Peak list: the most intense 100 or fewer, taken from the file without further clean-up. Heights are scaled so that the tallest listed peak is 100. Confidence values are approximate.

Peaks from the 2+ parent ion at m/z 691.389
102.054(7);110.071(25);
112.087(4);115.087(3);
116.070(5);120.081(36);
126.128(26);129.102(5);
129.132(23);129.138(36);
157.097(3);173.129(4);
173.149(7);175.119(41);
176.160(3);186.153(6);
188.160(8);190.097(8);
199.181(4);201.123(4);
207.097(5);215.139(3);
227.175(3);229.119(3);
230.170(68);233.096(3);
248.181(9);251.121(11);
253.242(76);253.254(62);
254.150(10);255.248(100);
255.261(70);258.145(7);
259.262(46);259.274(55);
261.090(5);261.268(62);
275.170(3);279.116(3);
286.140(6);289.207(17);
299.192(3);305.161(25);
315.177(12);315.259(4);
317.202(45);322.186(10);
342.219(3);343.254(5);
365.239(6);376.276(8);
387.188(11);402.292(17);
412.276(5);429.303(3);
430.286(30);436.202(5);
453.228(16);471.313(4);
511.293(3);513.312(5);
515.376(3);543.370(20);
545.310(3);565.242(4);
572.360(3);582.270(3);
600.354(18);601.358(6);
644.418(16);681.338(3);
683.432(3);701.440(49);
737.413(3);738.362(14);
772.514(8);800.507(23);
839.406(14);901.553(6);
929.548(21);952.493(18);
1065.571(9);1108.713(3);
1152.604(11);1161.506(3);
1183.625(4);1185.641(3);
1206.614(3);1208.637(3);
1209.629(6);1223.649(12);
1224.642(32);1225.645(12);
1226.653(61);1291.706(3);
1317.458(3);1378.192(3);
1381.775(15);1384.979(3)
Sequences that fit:
- (tmt)-SIITGVEMFR	0.99
Explained intensity: 43%
Bond coverage: 9 of 9
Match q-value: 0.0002
Source protein: Elongation factor Tu, mitochondrial (MGAL_10B052720, A0A8B6EGY0)
Organism: Mytilus galloprovincialis
Peak labels: 102.054: imm(E) | 112.087: imm(R-NH3) | 120.081: imm(F) | 126.128: reporter | 129.132: reporter | 129.138: reporter | 175.119: y1 | 230.170: tag ion | 258.145: internal-TGV | 286.140: internal-GVE | 289.207: a1 | 305.161: y2-NH3 | 317.202: b1 | 322.186: y2 | 387.188: internal-TGVE | 402.292: a2 | 412.276: b2-H2O | 430.286: b2 | 436.202: y3-NH3 | 453.228: y3 | 515.376: a3 | 543.370: b3 | 565.242: y4-NH3 | 582.270: y4 | 644.418: b4 | 681.338: y5 | 683.432: b5-H2O | 701.440: b5 | 738.362: y6 | 772.514: a6 | 800.507: b6 | 839.406: y7 | 901.553: a7 | 929.548: b7 | 952.493: y8 | 1065.571: y9 | 1381.775: prec

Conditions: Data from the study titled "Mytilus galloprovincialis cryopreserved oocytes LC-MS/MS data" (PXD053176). The specimen is from Mytilus galloprovincialis. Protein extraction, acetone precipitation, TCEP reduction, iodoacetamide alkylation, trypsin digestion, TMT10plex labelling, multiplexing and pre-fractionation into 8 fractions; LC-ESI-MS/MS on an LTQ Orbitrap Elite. Sample conditions: material: oocytes; multiplexed conditions: seawater control, DMSO 1.5 M, ethylene glycol 1.5 M, each cryoprotectant with flash freezing or monitored slow freezing; fraction: 7. Digestion was done with trypsin. The instrument was LTQ Orbitrap Elite.